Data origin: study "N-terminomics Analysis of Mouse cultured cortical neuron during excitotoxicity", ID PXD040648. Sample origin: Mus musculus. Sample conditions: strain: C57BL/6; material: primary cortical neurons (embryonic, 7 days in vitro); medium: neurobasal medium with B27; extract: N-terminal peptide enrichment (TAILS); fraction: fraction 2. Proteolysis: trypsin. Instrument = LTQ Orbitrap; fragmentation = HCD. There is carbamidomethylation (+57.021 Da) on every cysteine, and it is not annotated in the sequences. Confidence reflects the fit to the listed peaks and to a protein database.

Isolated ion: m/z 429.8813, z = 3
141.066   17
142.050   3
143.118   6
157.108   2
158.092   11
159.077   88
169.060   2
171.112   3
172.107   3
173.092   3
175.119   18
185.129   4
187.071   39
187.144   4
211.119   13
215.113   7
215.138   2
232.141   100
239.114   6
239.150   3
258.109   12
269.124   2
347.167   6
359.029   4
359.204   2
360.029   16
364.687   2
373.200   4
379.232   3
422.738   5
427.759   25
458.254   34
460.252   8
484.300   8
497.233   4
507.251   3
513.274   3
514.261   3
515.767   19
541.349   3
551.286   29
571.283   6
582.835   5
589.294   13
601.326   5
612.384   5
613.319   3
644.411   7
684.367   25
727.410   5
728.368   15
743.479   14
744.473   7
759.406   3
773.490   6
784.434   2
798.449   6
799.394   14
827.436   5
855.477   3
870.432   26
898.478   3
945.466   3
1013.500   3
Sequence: DAADAVRELDGR
Probability correct: 0.99
Chemical formula: C51H86N18O21 | Calculated monoisotopic mass: 1286.6215 Da | Error: +0.4 ppm | Matched intensity: 63% | Cleavages seen: 10 of 11 | Species: Mus musculus | Neutral mass: 1286.622 Da | Residues the ladder does not order: D1-A2
Peaks accounted for: 143.118 -> int. AV-CO; 157.108 -> y1-H2O; 158.092 -> y1-NH3; 159.077 -> a2; 169.060 -> b2-H2O; 171.112 -> int. AV; 175.119 -> y1; 187.071 -> b2; 215.113 -> y2-NH3; 232.141 -> y2; 258.109 -> b3; 347.167 -> y3; 364.687 -> y6-NH3 2+; 373.200 -> y6 2+; 422.738 -> y7 2+; 458.254 -> y8 2+; 460.252 -> y4; 507.251 -> y9-NH3 2+; 514.261 -> int. RELD; 515.767 -> y9 2+; 551.286 -> y10 2+; 571.283 -> y5-H2O; 589.294 -> y5; 728.368 -> y6-NH3; 827.436 -> y7-NH3; 898.478 -> y8-NH3; 1013.500 -> y9-NH3